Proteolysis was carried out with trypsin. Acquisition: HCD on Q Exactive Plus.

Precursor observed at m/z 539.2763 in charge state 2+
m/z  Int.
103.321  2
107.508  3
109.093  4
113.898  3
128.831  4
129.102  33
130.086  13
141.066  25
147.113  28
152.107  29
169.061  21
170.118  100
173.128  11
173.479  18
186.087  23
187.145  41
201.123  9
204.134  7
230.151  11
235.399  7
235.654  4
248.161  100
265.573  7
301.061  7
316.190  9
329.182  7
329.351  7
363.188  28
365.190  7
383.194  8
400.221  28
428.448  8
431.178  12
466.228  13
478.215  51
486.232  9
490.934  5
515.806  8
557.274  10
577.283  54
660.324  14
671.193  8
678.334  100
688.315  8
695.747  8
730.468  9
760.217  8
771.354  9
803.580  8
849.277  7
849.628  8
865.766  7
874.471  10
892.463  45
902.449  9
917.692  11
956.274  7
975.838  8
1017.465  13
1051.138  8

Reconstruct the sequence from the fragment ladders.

The neutral mass calculated from the precursor m/z 539.2763 and charge 2+ is 1076.538 Da.

y ions read from the C-terminal end; the starting point is water plus a proton (19.018):
y1 147.113: +128.095 = K
y2 248.161: +101.048 = T
y3 363.188: +115.027 = D
y4 478.215: +115.027 = D
y5 577.283: +99.068 = V
y6 678.334: +101.051 = T
y? 892.463: +214.129 = a gap (could be L/I + T, in either order)
End of the y ladder to MH+: 185.08 = a gap (could be A + N, or G + Q, in either order)

Series: b; read from: N-terminus; start: a proton (1.007):
b2 186.087: +185.080 = a gap (could be A + N, or G + Q, in either order)
b? 400.221: +214.134 = a gap (could be L/I + T, in either order)

These steps get as far as <gap 185.080><gap 214.134>TVDDTK, leaving the gaps open.

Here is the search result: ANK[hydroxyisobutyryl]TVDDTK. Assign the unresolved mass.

185.080 = AN (calculated 185.080)
214.134 = K[hydroxyisobutyryl] (calculated 214.132)
Peptide mass: 1076.535 Da (calculated).

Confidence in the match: 0.90
Assignments:
* 678.334 = y_6
* 248.161 = y_2
* 577.283 = y_5
* 478.215 = y_4
* 892.463 = y_7
* 129.102 = y_1-H2O
* 147.113 = y_1
* 363.188 = y_3
* 400.221 = b_3
* 186.087 = b_2
* 169.061 = b_2-NH3
* 660.324 = y_6-H2O
* 130.086 = y_1-NH3
* 466.228 = b_8++
* 431.178 = int. TVDD
* 230.151 = y_2-H2O
* 173.128 = int. TV-CO
* 316.190 = int. K[hydroxyisobutyryl]T
* 201.123 = int. TV
* 383.194 = b_3-NH3
* 329.182 = int. NK[hydroxyisobutyryl]